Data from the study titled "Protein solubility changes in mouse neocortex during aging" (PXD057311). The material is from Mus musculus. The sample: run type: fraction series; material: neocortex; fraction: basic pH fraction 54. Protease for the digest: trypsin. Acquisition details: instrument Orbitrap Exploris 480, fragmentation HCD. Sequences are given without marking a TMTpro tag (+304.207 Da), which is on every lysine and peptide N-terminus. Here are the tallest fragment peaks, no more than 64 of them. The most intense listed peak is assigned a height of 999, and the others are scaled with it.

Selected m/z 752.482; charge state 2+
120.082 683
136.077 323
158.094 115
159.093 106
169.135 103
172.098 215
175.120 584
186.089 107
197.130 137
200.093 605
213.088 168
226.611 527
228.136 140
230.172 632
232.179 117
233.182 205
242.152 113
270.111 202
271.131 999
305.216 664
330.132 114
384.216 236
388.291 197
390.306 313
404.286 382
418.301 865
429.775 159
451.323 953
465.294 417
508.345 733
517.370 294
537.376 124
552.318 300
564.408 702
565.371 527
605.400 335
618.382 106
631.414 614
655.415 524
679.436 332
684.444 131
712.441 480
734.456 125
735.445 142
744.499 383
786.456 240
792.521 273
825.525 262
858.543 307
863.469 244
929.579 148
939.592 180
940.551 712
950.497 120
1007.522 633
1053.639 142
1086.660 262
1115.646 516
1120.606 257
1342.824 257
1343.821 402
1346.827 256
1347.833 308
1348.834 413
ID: LFFLDLK [very strong]
PTMs: only the fixed ones; Calculated mass: 1502.9358 Da; Matched intensity: 34%; Bonds covered: 6 of 6; Protein match: Long-chain fatty acid transport protein 1 (Slc27a1, Q60714); Taxon: Mus musculus; Precursor neutral mass: 1502.949 Da; Stretches of unproven order: none
Matched peaks:
imm. F 120.082
tag ion 305.216
a1 390.306
b1 418.301
y1 451.323
a2 537.376
y2 564.408
b2 565.371
y3 679.436
a3 684.444
b3 712.441
y4 792.521
b4 825.525
y5 939.592
b5 940.551
b6 1053.639
y6 1086.660